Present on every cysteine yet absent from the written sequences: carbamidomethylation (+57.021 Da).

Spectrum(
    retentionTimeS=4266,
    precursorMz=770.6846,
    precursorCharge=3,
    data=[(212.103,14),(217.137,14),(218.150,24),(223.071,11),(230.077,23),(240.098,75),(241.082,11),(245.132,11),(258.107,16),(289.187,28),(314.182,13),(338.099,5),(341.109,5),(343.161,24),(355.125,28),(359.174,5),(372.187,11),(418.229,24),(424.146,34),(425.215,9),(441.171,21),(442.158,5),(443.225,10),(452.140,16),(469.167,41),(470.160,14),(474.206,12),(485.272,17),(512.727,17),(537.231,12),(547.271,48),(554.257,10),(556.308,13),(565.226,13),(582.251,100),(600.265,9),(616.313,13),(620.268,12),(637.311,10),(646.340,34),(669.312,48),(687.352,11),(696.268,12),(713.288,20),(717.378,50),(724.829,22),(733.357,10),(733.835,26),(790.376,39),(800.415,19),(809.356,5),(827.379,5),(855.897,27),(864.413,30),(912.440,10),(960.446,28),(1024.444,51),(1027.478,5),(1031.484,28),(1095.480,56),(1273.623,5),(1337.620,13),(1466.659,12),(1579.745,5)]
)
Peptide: EQDNLMLEK[+114.0429]ACM[+15.9949]AVEEAAK (very high)
Chemical formula: C93H156N26O36S3 | Theoretical neutral mass: 2309.0338 Da | Precursor mass error: -0.8 ppm | Explained intensity: 83% | Cleavages seen: 15 of 18 | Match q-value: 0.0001 | Organism: Mus musculus | Neutral mass: 2309.032 Da | Order taken from the database: E1-Q2, D3-N4, A18-K19
Peak annotations:
ion	m/z
b5-H2O	582.25
b2-H2O	240.10
y10	1095.48
y9	1024.44
y7	717.38
y5	547.27
y11++	669.31
b4-H2O	469.17
y13++	790.38
y6	646.34
y8	864.41
y16-H2O++	960.45
y10-CH4SO	1031.48
b3-H2O	355.13
y3	289.19
y14++	855.90
y12++	733.84
y2	218.15
int DNL	343.16
y4	418.23
int DN	230.08
y12-H2O++	724.83
b6-H2O	713.29
y8-CH4SO	800.42
int LEK[+114.0429]	485.27
y9++	512.73
b2	258.11
int LM-CO	217.14
int MLEK[+114.0429]	616.31
int K[+114.0429]A	314.18
y11	1337.62
int LEK[+114.0429]A	556.31
y12	1466.66
int LM	245.13
int EK[+114.0429]	372.19
b2-NH3	241.08
y15++	912.44
y11-CH4SO++	637.31
int EK[+114.0429]A	443.23
b5	600.27
int EK[+114.0429]A-H2O	425.22
int NLM	359.17
y13	1579.75
y11-CH4SO	1273.62

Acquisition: Organism: Mus musculus. Sample details: material: macrophages; treatment: interleukin-4; extract: K-ε-GG ubiquitin remnant peptide enrichment. The protease here was trypsin. Mass spectrometer: Q Exactive. Fragmentation method: HCD.